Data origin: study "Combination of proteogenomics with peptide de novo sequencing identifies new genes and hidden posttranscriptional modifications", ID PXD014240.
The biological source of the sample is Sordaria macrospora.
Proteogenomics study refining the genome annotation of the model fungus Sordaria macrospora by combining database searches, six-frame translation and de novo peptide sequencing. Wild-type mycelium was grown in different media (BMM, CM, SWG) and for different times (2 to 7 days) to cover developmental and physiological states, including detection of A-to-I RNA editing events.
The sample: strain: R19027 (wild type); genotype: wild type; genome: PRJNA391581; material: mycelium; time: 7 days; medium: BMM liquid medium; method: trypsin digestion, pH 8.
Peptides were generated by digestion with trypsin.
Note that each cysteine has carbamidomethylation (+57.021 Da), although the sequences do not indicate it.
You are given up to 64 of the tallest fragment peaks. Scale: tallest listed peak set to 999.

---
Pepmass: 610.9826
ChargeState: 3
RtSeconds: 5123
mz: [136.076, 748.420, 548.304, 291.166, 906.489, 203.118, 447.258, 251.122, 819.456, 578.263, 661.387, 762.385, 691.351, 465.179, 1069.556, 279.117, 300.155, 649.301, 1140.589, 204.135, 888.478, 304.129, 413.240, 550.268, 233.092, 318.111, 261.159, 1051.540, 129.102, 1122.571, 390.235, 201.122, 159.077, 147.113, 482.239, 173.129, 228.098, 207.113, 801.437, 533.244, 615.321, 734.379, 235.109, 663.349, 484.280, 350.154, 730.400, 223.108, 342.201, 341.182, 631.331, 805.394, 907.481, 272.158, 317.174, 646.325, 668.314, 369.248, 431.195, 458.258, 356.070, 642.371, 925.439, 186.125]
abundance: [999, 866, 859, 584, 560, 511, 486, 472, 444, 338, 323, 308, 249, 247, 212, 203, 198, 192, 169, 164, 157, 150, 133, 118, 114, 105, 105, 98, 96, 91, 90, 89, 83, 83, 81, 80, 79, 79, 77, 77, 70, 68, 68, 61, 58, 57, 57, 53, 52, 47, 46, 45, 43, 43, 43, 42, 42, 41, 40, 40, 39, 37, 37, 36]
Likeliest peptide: FMADIIAYSASLTGVSGK, probability 0.99
Modifications: none
Chemical formula: C82H131N19O26S
Matched intensity: 82%
Bond coverage: 16 of 17
Protein: DEAD/DEAH box helicase (SMACR_01134, A0A8S8ZM46)
Location: 488-505
Species: Sordaria macrospora
Neutral mass: 1829.926 Da
Ion assignments:
m/z 129.102: y1-H2O
m/z 136.076: Y immonium
m/z 147.113: y1
m/z 159.077: int(SA)
m/z 173.129: int(SL-CO)
m/z 186.125: y2-H2O
m/z 201.122: int(SL)
m/z 204.135: y2
m/z 207.113: int(AY-CO)
m/z 235.109: int(AY)
m/z 251.122: a2
m/z 272.158: int(ASL)
m/z 279.117: b2
m/z 291.166: y3
m/z 300.155: int(ADI)
m/z 318.111: int(MAD)
m/z 342.201: int(DII)
m/z 350.154: b3
m/z 390.235: y4
m/z 413.240: int(ADII)
m/z 431.195: int(MADI)
m/z 447.258: y5
m/z 465.179: b4
m/z 548.304: y6
m/z 550.268: a5
m/z 578.263: b5
m/z 661.387: y7
m/z 663.349: a6
m/z 691.351: b6
m/z 730.400: y8-H2O
m/z 748.420: y8
m/z 762.385: b7
m/z 801.437: y9-H2O
m/z 819.456: y9
m/z 888.478: y10-H2O
m/z 906.489: y10
m/z 925.439: b8
m/z 1051.540: y11-H2O
m/z 1069.556: y11
m/z 1122.571: y12-H2O
m/z 1140.589: y12